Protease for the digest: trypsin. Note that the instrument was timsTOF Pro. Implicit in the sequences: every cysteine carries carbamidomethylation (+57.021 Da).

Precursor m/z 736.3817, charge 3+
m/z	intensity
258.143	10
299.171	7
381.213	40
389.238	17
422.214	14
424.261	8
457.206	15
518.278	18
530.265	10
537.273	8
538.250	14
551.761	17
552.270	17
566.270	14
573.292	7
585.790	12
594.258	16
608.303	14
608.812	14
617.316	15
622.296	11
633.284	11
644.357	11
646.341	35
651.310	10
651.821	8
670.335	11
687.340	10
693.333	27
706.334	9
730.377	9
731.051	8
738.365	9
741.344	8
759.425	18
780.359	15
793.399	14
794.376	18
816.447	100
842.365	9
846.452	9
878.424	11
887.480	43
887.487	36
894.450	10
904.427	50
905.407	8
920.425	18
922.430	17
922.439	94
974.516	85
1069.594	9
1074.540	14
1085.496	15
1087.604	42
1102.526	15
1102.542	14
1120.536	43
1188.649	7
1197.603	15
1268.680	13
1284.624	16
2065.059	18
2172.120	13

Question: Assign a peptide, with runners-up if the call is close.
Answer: {"AAENAHVTQPTLSAGIQELEK": "99%"}

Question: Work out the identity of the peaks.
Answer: 258.143 = y2-H2O, 299.171 = internal-GIQ, 389.238 = y3, 422.214 = internal-NAHV, 457.206 = b5, 518.278 = y4, 551.761 = b11-H2O^2, 566.270 = a6, 594.258 = b6, 608.303 = b12-H2O^2, 617.316 = b12^2, 646.341 = y5, 651.821 = b13-H2O^2, 687.340 = b14-H2O^2, 693.333 = b7, 730.377 = precursor-H2O^3, 759.425 = y6, 794.376 = b8, 816.447 = y7, 887.480 = y8, 894.450 = a9, 904.427 = b9-H2O, 905.407 = b9-NH3, 922.439 = b9, 974.516 = y9, 1069.594 = y10-H2O, 1087.604 = y10, 1102.526 = b11-H2O, 1120.536 = b11, 1188.649 = y11, 1268.680 = y12-NH3, 2065.059 = y19

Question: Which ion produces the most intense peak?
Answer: That peak, m/z 816.447, is y7: the last 7 residues (GIQELEK), charge 1+.

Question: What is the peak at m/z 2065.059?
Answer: The peak at m/z 2065.059 belongs to y19, i.e. the last 19 residues (ENAHVTQPTLSAGIQELEK), charge 1+.

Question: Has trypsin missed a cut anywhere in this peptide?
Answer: The peptide contains none.